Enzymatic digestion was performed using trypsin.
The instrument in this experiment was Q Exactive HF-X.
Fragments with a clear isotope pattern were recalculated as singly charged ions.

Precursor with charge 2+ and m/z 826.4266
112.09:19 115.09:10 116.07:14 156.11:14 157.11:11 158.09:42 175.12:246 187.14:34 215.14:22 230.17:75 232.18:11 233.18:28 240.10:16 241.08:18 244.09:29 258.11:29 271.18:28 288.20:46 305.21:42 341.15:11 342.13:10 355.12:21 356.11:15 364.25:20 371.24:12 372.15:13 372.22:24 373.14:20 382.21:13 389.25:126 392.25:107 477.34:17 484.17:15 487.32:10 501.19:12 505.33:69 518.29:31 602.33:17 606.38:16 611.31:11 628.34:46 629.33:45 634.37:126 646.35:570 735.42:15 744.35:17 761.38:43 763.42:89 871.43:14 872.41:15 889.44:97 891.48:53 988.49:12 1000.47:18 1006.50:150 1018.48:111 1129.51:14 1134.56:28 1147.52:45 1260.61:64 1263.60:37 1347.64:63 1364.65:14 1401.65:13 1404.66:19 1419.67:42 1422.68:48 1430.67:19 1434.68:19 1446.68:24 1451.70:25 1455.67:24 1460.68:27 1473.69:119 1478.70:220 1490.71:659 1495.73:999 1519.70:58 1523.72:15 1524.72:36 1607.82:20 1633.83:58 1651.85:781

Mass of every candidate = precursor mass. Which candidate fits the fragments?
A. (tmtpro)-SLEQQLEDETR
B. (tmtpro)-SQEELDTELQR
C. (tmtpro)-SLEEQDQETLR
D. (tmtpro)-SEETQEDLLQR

Answer: C

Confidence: firm
Peaks accounted for: y1 175.12 | y2 288.20 | y3 389.25 | y4 518.29 | y5 646.35 | y6 761.38 | y7 889.44 | y8 1018.48 | y9 1147.52 | y10 1260.61 | b1 392.25 | b2 505.33 | b3 634.37 | b4 763.42 | b5 891.48 | b6 1006.50 | b7 1134.56 | b8 1263.60 | b9 1364.65 | y1-H2O 157.11 | y1-NH3 158.09 | y2-NH3 271.18 | y3-H2O 371.24 | y3-NH3 372.22 | y5-H2O 628.34 | y5-NH3 629.33 | y6-NH3 744.35 | y7-H2O 871.43 | y7-NH3 872.41 | y8-H2O 1000.47 | y9-H2O 1129.51 | b2-H2O 487.32 | b6-H2O 988.49 | a1 364.25 | a2 477.34 | a3 606.38 | a4 735.42 | prec 1651.85 | internal EQD-H2O 355.12 | internal QDQ 372.15 | internal EQD 373.14 | internal EQDQ 501.19 | imm(R-NH3) 112.09 | cleaved tag 305.21